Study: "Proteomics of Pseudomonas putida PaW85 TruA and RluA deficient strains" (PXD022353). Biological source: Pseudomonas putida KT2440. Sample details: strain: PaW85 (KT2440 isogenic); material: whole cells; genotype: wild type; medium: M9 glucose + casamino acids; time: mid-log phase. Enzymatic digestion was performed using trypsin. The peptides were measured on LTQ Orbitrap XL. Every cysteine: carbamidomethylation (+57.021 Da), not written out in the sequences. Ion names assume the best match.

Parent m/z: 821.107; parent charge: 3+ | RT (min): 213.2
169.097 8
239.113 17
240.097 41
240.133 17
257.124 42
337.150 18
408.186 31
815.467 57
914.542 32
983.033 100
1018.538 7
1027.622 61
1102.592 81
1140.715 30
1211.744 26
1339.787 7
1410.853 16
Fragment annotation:
815.467 → y7
914.542 → y8
1027.622 → y9
1140.715 → y10
1211.744 → y11
1339.787 → y12
1410.853 → y13
983.033 → y17 2+
1018.538 → y18 2+
1102.592 → y20 2+
257.124 → b2
239.113 → b2-H2O
240.097 → b2-NH3
337.150 → b3-NH3
408.186 → b4-NH3
169.097 → internal PA
240.133 → internal PAA
Call: QQPAAPYYMAQAILVQEAAIKR selected as M+1
Estimated confidence: fairly confident, 90%
Molecular formula: C111H178N30O31S
Monoisotopic mass: 2459.2995 Da
Intensity explained: 100%
Bonds covered: 10 of 21